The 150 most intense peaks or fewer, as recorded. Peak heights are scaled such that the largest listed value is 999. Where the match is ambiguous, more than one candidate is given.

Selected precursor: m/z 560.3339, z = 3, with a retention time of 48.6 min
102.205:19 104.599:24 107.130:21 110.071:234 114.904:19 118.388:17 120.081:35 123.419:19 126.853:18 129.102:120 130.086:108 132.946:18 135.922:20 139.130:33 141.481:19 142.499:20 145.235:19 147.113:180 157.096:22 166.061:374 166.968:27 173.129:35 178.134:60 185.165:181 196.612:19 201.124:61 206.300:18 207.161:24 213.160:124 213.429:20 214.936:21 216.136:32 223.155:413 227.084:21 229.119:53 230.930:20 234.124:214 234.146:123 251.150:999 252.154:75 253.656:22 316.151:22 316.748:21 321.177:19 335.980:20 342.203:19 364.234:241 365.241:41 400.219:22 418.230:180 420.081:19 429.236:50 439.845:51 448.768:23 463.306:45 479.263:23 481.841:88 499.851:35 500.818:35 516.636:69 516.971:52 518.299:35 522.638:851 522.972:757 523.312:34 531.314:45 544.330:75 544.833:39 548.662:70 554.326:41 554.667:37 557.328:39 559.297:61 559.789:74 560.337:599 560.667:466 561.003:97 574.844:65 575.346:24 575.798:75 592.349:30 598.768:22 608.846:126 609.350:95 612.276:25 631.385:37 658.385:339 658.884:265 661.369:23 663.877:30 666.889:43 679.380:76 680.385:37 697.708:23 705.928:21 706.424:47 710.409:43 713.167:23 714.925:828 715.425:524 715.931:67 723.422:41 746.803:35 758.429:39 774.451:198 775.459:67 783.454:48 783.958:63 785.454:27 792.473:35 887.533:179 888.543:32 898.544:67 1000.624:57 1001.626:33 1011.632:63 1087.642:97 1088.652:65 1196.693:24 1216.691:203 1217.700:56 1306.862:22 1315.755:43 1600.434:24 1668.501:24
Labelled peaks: 147.113 (y1) | 234.146 (y2) | 321.177 (y3) | 418.230 (y4) | 531.314 (y5) | 774.451 (y7) | 887.533 (y8) | 1000.624 (y9) | 500.818 (y9^2+) | 1087.642 (y10) | 544.330 (y10^2+) | 1216.691 (y11) | 608.846 (y11^2+) | 1315.755 (y12) | 658.385 (y12^2+) | 714.925 (y13^2+) | 783.454 (y14^2+) | 522.638 (y14^3+) | 251.150 (b2) | 364.234 (b3) | 463.306 (b4) | 592.349 (b5) | 679.380 (b6) | 792.473 (b7) | 574.844 (b10^2+) | 631.385 (b11^2+) | 723.422 (b13^2+) | 129.102 (y1-H2O) | 130.086 (y1-NH3) | 216.136 (y2-H2O) | 400.219 (y4-H2O) | 705.928 (y13-H2O^2+) | 706.424 (y13-NH3^2+) | 661.369 (b6-H2O) | 758.429 (b14-NH3^2+) | 223.155 (a2) | 554.326 (precursor-H2O^3+) | 560.337 (precursor^3+) | 173.129 (SL-CO internal) | 185.165 (LV-CO internal) | 201.124 (SL internal) | 213.160 (LV internal) | 229.119 (VE internal) | 316.151 (VES internal) | 342.203 (LVE internal) | 429.236 (LVES internal) | 479.263 (HLVE internal) | 110.071 (Imm-H) | 252.154 (b2 13C) | 365.241 (b3 13C) | 522.972 (y14^3+ 13C) | 523.312 (y14^3+ 13C2) | 544.833 (y10^2+ 13C) | 560.667 (precursor^3+ 13C) | 561.003 (precursor^3+ 13C2) | 575.346 (b10^2+ 13C) | 609.350 (y11^2+ 13C) | 658.884 (y12^2+ 13C) | 680.385 (b6 13C) | 715.425 (y13^2+ 13C) | 715.931 (y13^2+ 13C2) | 775.459 (y7 13C) | 783.958 (y14^2+ 13C) | 888.543 (y8 13C) | 1001.626 (y9 13C) | 1088.652 (y10 13C) | 1217.700 (y11 13C)
Interpretation: LHLVESLLSRIPSSK
Chance of being right: 99%
Mods: none | Calculated mass: 1677.9778 Da | Precursor mass error: +1.3 ppm | Intensity explained: 81% | From protein: Proteasome adapter and scaffold protein ECM29 (ECPAS, Q5VYK3) | Species: Homo sapiens | Precursor neutral mass: 1677.980 Da

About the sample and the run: The material is from Homo sapiens. The proteins were cleaved with trypsin. Fragmentation type: HCD.